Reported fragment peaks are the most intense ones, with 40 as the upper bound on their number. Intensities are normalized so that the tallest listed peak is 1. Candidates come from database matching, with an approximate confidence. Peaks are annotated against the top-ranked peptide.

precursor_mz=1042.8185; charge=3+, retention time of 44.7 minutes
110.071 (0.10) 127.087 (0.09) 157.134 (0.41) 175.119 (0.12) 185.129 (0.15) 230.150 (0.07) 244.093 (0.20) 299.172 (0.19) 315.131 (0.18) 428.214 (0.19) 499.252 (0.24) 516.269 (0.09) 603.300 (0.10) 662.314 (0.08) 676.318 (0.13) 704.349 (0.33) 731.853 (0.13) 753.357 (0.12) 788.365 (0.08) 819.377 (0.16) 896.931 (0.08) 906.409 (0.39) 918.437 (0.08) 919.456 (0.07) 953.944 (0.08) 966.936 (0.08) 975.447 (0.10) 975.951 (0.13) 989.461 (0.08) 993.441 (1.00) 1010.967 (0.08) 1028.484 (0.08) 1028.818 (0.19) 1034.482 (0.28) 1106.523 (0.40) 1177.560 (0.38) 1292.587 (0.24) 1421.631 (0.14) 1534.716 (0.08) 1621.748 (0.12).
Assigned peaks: 175.119: y_1 +R; 516.269: y_4 +GHF; 603.300: y_5 +S; 704.349: y_6 +T; 819.377: y_7 +D; 906.409: y_8 +S; 993.441: y_9 +S; 1106.523: y_10 +L; 1177.560: y_11 +A; 1292.587: y_12 +D; 1421.631: y_13 +E; 1534.716: y_14 +L; 1621.748: y_15 +S; 896.931: y_16^2+ +K[+43.0058]; 185.129: b_2 +AI; 299.172: b_3 +N; 428.214: b_4 +E; 499.252: b_5 +A; 662.314: b_6 +Y; 919.456: b_8 +KE; 1034.482: b_9 +D; 753.357: b_12^2+ +YHK[+43.0058]; 975.447: b_16^2+; 1010.967: b_17^2+ +A; 788.365: b_13-17^2+; 966.936: b_16-17^2+; 157.134: a_2; 244.093: int NE; 315.131: int NEA; 110.071: immonium H; 975.951: b_16^2+ isotope
Plausible peptides:
  AINEAYKEDYHK[+43.0058]SLEDALSSDTSGHFR 99%
Molecular formula: C134H200N38O49 | Error: +0.3 ppm | Intensity explained: 87% | Backbone bonds with an ion: 21 of 26 | Species: Homo sapiens | Observed mass: 3125.434 Da | Order taken from the database: A1-I2, K7-E8, Y10-H11, G24-F26

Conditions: Sample species: Homo sapiens. The sample: clinical group: histologically normal; time: adult; material: CD4+ T cells; extract: SDS-PAGE gel protein fractionation; method: gel fractionation, LTQ Orbitrap Velos; fraction: 31. Enzyme: trypsin. The fragments were produced by HCD.